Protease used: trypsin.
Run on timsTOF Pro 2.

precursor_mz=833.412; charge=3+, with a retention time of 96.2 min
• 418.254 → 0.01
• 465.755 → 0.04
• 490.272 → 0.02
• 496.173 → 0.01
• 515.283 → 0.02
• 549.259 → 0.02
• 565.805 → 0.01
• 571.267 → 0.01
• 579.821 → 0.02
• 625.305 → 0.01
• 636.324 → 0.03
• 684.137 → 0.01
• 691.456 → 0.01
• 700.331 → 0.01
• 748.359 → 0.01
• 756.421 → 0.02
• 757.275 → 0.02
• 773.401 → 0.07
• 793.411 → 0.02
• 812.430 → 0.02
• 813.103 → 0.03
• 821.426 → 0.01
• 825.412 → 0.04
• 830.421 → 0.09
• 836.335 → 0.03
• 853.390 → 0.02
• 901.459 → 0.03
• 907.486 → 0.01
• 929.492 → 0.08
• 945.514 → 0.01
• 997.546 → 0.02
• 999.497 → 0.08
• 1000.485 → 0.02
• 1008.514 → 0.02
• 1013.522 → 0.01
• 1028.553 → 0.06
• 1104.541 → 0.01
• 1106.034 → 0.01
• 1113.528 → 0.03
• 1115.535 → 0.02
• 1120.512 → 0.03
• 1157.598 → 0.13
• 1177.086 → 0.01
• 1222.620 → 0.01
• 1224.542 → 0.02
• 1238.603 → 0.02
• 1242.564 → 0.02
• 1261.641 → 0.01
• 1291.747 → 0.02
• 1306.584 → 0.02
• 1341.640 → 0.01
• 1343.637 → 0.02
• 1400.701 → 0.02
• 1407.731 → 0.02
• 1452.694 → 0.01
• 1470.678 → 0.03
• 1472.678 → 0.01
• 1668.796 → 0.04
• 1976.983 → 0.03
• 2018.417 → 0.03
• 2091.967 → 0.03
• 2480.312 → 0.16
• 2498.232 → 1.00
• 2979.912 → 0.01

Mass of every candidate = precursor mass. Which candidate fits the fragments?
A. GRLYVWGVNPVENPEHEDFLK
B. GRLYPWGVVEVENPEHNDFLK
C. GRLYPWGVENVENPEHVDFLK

B

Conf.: 99%
Annotation: 636.324 -> y5+, 999.497 -> y8+, 1113.528 -> y9+, 1242.564 -> y10+, 1341.640 -> y11+, 1470.678 -> y12+, 1668.796 -> y14+, 490.272 -> b4+, 773.401 -> b6+, 830.421 -> b7+, 929.492 -> b8+, 1028.553 -> b9+, 1157.598 -> b10+, 1976.983 -> b17+, 2091.967 -> b18+, 1224.542 -> y10-H2O+, 1452.694 -> y12-H2O+, 812.430 -> b7-H2O+, 2498.232 -> p+, 496.173 -> int EHND